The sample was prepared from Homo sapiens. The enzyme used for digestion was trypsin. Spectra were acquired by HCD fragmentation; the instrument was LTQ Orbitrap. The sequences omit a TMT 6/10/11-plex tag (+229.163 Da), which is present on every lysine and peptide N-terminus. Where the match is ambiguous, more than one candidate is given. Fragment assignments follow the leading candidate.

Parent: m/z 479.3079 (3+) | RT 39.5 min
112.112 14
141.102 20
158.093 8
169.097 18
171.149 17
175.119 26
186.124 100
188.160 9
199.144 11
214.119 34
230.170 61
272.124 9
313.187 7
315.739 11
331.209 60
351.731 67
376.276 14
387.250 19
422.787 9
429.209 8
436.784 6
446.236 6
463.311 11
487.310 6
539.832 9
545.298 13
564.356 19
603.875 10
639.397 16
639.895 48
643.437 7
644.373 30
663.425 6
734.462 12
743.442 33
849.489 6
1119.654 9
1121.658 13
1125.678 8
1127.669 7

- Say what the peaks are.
  y1 +K at 376.276, y2 +S at 463.311, y3 +T at 564.356, y4 +V at 663.425, y5 +A at 734.462, y6 +D at 849.489, b2^2 +KD at 351.731, b3^2 +A at 387.250, b4^2 +V at 436.784, b5^2 +T at 487.310, intact tag at 230.170

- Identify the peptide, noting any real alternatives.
  KDAVTSK
P(correct): 99%

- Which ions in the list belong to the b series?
  b2, b3, b4 and b5.

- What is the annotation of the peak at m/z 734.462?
  Peak m/z 734.462 -> y5: the last 5 residues (AVTSK), charge 1+.